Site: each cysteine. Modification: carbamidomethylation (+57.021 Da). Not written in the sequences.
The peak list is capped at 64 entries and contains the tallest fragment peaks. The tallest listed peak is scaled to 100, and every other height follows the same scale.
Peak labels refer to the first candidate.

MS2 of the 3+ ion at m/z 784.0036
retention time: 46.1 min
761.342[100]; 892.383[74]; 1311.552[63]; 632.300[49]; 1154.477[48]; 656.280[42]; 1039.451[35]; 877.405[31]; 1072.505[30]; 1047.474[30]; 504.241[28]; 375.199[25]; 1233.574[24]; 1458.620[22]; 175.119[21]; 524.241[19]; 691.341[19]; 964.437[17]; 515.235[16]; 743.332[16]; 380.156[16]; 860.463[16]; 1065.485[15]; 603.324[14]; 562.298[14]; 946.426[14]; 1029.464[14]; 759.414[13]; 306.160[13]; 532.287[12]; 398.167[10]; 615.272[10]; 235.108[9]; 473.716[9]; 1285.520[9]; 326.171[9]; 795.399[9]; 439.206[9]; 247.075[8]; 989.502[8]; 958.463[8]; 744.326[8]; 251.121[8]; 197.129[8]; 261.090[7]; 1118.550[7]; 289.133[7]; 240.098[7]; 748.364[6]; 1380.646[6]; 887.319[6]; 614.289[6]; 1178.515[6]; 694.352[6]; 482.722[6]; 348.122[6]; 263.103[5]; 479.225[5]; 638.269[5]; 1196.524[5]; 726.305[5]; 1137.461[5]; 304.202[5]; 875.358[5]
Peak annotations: 175.119: y1, 375.199: y3, 504.241: y4, 632.300: y5, 761.342: y6, 892.383: y7, 1039.451: y8, 1154.477: y9, 1285.520: y10, 197.129: b2, 326.171: b3, 562.298: b5, 691.341: b6, 748.364: b7, 877.405: b8, 439.206: b8²⁺, 964.437: b9, 482.722: b9²⁺, 1065.485: b10, 1196.524: b11, 1311.552: b12, 656.280: b12²⁺, 1458.620: b13, 614.289: y5-H2O, 615.272: y5-NH3, 743.332: y6-H2O, 875.358: y7-NH3, 1137.461: y9-NH3, 946.426: b9-H2O, 473.716: b9-H2O²⁺, 1047.474: b10-H2O, 524.241: b10-H2O²⁺, 1178.515: b11-H2O, 235.108: DF-CO internal, 247.075: MD internal, 261.090: ME internal, 263.103: DF internal, 348.122: TMD internal
Peptide call: [+26.0157]-LGEVHEGESTMDFMEQEAER [more likely than not]
Observed mass: 2348.989 Da

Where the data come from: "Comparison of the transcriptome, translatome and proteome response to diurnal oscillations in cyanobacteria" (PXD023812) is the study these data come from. Sample organism: Synechocystis sp. PCC 6803 substr. GT-I. Sample conditions: strain: PCC 6803 substrain GT-I; material: cells; medium: BG-11; setting: turbidostat photobioreactor, artificial day-night light regime, 7% CO2. The proteins were cleaved with trypsin. The measurements used Q Exactive HF as the mass spectrometer and HCD for fragmentation.